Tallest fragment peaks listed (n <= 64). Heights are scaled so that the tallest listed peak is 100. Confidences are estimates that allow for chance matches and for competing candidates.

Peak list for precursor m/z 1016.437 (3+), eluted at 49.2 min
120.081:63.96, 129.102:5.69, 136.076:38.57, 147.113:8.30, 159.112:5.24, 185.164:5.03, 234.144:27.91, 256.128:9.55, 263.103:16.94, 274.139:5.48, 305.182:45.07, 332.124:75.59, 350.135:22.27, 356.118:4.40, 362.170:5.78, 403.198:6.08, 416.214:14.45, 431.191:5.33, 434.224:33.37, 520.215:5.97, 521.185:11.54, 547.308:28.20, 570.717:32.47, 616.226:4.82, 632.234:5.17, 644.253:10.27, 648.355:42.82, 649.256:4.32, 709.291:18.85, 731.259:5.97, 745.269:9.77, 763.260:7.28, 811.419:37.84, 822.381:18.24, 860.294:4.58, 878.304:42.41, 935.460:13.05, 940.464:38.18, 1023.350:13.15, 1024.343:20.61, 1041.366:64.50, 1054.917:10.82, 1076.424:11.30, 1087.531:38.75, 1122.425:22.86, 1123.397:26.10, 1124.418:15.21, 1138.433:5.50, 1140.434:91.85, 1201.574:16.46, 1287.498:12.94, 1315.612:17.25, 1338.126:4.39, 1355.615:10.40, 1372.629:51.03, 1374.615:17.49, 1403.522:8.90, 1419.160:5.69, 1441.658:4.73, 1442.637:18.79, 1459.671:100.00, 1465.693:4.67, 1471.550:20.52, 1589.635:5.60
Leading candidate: M(+15.99)PGMNSEDYVFDSVSGNNFEYTLEASK
Probability: 0.80
Not ruled out: MPGM(+15.99)NSEDYVFDSVSGNNFEYTLEASK, probability 0.15
Positional isomers that this scan does not fully resolve.
From protein: Grainyhead-like protein 1 homolog (GRHL1, Q9NZI5) | Neutral mass: 3046.289 Da
Fragment annotation (best match):
120.081	imm(F)
129.102	y1-H2O
136.076	imm(Y)
147.113	y1
234.144	y2
256.128	int. SVS-H2O
263.103	int. FD
274.139	int. SVS
305.182	y3
332.124	int. FDS-H2O
350.135	int. FDS
362.170	int. VFD
416.214	y4-H2O
434.224	y4
547.308	y5
616.226	b6-H2O
648.355	y6
745.269	b7-H2O
811.419	y7
860.294	b8-H2O
878.304	b8
940.464	y8
1023.350	b9-H2O
1024.343	b9-NH3
1041.366	b9
1087.531	y9
1122.425	b10-H2O
1123.397	b10-NH3
1140.434	b10
1201.574	y10
1287.498	b11
1315.612	y11
1355.615	y12-NH3
1372.629	y12
1441.658	y13-H2O
1442.637	y13-NH3
1459.671	y13
1471.550	b13-H2O

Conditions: Biological source: Homo sapiens. Cleavage enzyme: trypsin. These are HCD spectra.